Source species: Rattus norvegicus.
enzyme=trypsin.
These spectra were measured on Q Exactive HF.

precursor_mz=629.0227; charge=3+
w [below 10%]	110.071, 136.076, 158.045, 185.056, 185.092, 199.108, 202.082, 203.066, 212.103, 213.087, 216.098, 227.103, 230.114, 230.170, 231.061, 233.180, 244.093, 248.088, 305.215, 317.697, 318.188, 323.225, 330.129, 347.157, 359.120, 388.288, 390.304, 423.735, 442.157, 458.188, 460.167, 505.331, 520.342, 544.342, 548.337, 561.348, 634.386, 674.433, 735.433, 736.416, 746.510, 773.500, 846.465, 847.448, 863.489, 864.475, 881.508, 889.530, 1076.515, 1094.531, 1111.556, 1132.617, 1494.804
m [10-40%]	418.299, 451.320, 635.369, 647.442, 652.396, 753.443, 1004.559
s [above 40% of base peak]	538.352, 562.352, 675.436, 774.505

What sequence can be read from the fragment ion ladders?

Precursor neutral mass is 1884.046 Da (m/z 629.0227, charge state 3+).

Starting from water plus a proton (19.018), the y series reads from the C-terminus:
y1 451.320: +432.302 = K(+304.21)
y2 538.352: +87.032 = S
y3 652.396: +114.044 = N
y4 753.443: +101.047 = T
y5 881.508: +128.065 = Q
y7 1111.556: +230.048 = perhaps D + D
End of the y ladder to MH+: 773.50 = a gap, left open

b ladder, starting at 1.007 for a proton, read from the N-terminus:
b1 418.299: +417.292 = L/I with the terminal +304.21
b2 505.331: +87.032 = S
b3 562.352: +57.021 = G
b4 675.436: +113.084 = L/I
b5 774.505: +99.069 = V
b6 889.530: +115.025 = perhaps D
b7 1004.559: +115.029 = D
b8 1132.617: +128.058 = Q

Combined: [TMTpro]-LSGLV[115.025]DQTNSK[TMTpro]. These steps give only the mass of each gap. Mass does not tell L from I, so L stands for either.

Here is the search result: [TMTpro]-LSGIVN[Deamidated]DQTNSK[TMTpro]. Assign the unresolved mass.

Gap 115.025 -> N[Deamidated] (115.027)
The peptide's calculated mass is 1884.045 Da.

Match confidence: almost certain, 99%
Fragment ions: 451.320 y(1) | 538.352 y(2) | 652.396 y(3) | 753.443 y(4) | 881.508 y(5) | 1111.556 y(7) | 418.299 b(1) | 505.331 b(2) | 562.352 b(3) | 675.436 b(4) | 774.505 b(5) | 889.530 b(6) | 1004.559 b(7) | 1132.617 b(8) | 520.342 y(2)-H2O | 634.386 y(3)-H2O | 635.369 y(3)-NH3 | 317.697 y(3)-H2O(2+) | 318.188 y(3)-NH3(2+) | 735.433 y(4)-H2O | 736.416 y(4)-NH3 | 863.489 y(5)-H2O | 864.475 y(5)-NH3 | 1094.531 y(7)-NH3 | 544.342 b(3)-H2O | 390.304 a(1) | 647.442 a(4) | 746.510 a(5) | 202.082 internal NS | 203.066 internal N[Deamidated]D-CO | 212.103 internal QT-H2O | 216.098 internal TN | 230.114 internal QT | 231.061 internal N[Deamidated]D | 244.093 internal DQ | 330.129 internal VN[Deamidated]D | 359.120 internal N[Deamidated]DQ | 458.188 internal VN[Deamidated]DQ | 460.167 internal N[Deamidated]DQT | 305.215 tag ion